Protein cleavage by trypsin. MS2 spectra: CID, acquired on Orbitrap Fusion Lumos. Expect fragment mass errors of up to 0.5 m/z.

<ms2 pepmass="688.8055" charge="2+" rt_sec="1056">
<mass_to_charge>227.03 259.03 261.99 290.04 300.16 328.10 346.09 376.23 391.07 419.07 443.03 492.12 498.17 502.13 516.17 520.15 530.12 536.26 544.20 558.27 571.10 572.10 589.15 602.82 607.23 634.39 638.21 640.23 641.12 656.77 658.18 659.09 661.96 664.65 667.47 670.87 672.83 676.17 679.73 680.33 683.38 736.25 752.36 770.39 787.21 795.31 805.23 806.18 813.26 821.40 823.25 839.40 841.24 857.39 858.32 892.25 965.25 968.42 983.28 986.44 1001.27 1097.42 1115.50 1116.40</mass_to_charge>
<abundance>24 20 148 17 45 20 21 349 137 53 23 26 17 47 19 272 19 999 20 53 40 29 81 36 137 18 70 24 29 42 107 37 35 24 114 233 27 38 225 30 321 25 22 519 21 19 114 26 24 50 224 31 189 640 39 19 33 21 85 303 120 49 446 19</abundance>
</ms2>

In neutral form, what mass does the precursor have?
The value is 1375.596 Da, the product of (m/z − 1.00728) and 2.

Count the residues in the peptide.
Peptide length = 9 residues.

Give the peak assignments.
mz,ion
376.23,y1
536.26,y2
683.38,y3
770.39,y4
857.39,y5
986.44,y6
1115.50,y7
558.27,y7++
638.21,y8++
261.99,b2
391.07,b3
520.15,b4
607.23,b5
841.24,b7
1001.27,b8
752.36,y4-H2O
839.40,y5-H2O
968.42,y6-H2O
1097.42,y7-H2O
502.13,b4-H2O
589.15,b5-H2O
676.17,b6-H2O
823.25,b7-H2O
983.28,b8-H2O
492.12,a4
813.26,a7
679.73,precursor-H2O++
858.32,y5 isotope
1116.40,y7 isotope

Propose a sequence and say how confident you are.
TC(+57.02)EESSFC(+57.02)K(+229.16) - 99%

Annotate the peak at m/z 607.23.
The ion observed at m/z 607.23 is b5. It represents the first 5 residues (TCEES), charge 1+.